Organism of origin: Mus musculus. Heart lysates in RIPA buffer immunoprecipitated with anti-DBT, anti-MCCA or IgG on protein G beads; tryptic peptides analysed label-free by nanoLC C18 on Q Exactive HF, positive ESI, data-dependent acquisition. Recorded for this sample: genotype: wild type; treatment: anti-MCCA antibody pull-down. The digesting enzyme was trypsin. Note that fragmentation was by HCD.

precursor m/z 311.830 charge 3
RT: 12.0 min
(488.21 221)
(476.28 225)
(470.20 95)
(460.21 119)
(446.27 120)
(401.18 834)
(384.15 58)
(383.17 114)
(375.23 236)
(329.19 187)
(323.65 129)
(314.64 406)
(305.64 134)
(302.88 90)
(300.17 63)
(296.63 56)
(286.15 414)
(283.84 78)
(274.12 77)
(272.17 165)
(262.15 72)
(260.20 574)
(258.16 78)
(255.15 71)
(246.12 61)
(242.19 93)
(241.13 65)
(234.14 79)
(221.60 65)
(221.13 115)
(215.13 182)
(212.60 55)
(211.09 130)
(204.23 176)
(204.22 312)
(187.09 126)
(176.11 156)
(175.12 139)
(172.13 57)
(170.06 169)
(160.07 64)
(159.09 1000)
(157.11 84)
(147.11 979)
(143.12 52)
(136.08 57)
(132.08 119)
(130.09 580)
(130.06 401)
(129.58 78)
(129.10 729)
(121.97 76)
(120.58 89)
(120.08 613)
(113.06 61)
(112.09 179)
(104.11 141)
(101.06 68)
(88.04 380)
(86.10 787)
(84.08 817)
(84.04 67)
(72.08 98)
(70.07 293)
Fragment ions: y1 at 147.11; y2 at 260.20; y3 at 446.27; b2 at 286.15; b3 at 401.18; b4 at 488.21; y1-H2O at 129.10; y1-NH3 at 130.09; y2-H2O at 242.19; y3-NH3 2+ at 215.13; b3-H2O at 383.17; b3-NH3 at 384.15; b4-H2O at 470.20; a2 at 258.16; a4 at 460.21; int SW-CO at 246.12; int WL-CO at 272.17; int SW at 274.12; int WL at 300.17; E-H2O immonium at 84.04; K-NH3 immonium at 84.08; L/I immonium at 86.10; D immonium at 88.04; R-NH3 immonium at 112.09; W immonium at 159.09
Best match: REDSWLK
Conf.: very high, 98%
Mods: none
Formula: C41H64N12O13
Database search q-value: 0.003
Organism: Mus musculus
Termini: one end was not made by the enzyme
Residues the ladder does not order: R1-E2